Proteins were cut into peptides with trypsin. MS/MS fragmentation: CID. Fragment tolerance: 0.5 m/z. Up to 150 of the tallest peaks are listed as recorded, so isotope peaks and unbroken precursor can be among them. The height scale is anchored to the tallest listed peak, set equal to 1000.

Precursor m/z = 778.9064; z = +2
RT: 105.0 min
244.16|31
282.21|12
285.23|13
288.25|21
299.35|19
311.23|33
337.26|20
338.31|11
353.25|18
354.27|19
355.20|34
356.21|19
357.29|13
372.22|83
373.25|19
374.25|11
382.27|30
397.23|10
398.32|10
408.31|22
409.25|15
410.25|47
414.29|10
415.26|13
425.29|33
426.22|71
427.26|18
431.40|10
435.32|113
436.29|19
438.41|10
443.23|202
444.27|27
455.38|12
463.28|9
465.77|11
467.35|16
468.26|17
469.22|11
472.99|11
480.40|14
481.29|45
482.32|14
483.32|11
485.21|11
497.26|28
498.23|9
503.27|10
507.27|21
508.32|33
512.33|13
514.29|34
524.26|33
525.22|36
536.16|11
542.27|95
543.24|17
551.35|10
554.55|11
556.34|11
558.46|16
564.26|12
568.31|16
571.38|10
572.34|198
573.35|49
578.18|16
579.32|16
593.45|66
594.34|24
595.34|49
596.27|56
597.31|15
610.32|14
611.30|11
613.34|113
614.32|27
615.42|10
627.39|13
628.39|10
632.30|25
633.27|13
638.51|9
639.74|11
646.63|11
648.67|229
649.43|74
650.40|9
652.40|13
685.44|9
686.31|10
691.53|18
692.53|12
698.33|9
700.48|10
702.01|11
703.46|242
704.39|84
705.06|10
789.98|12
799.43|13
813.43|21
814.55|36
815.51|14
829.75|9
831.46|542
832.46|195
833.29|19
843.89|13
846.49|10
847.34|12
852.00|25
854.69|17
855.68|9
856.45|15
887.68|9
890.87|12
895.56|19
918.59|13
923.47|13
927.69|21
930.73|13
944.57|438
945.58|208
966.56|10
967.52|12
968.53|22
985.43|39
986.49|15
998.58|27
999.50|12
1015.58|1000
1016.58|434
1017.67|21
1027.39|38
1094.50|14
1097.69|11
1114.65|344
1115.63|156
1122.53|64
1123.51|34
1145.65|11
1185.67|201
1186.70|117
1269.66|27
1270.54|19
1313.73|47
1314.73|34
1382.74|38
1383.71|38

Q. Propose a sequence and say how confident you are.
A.
1) DQQAVAIQMHFLR | very strong

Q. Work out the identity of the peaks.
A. 244.16 (b2) | 288.25 (y2) | 355.20 (b3-NH3) | 372.22 (b3) | 373.25 (b3+i) | 425.29 (b4-H2O) | 426.22 (b4-NH3) | 427.26 (b4-NH3+i) | 435.32 (y3) | 436.29 (y3+i) | 443.23 (b4) | 444.27 (b4+i) | 508.32 (y8^2) | 514.29 (a5) | 524.26 (b5-H2O) | 525.22 (b5-NH3) | 542.27 (b5) | 543.24 (b5+i) | 572.34 (y4) | 573.35 (y4+i) | 593.45 (y10^2) | 595.34 (b6-H2O) | 596.27 (b6-NH3) | 597.31 (b6-NH3+i) | 613.34 (b6) | 614.32 (b6+i) | 703.46 (y5) | 704.39 (y5+i) | 813.43 (y6-H2O) | 831.46 (y6) | 832.46 (y6+i) | 944.57 (y7) | 945.58 (y7+i) | 968.53 (b9-NH3) | 985.43 (b9) | 986.49 (b9+i) | 998.58 (y8-NH3) | 999.50 (y8-NH3+i) | 1015.58 (y8) | 1016.58 (y8+i) | 1114.65 (y9) | 1115.63 (y9+i) | 1122.53 (b10) | 1123.51 (b10+i) | 1185.67 (y10) | 1186.70 (y10+i) | 1269.66 (b11) | 1270.54 (b11+i) | 1313.73 (y11) | 1314.73 (y11+i) | 1382.74 (b12) | 1383.71 (b12+i)

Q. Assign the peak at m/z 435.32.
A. The ion y3 accounts for m/z 435.32: the last 3 residues (FLR), charge 1+.

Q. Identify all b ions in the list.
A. b2, b3, b4, b5, b6, b9, b10, b11 and b12.

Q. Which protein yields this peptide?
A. Chalcone isomerase domain-containing protein (B9G79_10220, A0A1Z3N904, Bdellovibrio bacteriovorus), residues 96 to 108.

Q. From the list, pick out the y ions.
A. y2, y3, y4, y5, y6, y7, y8, y9, y10 and y11.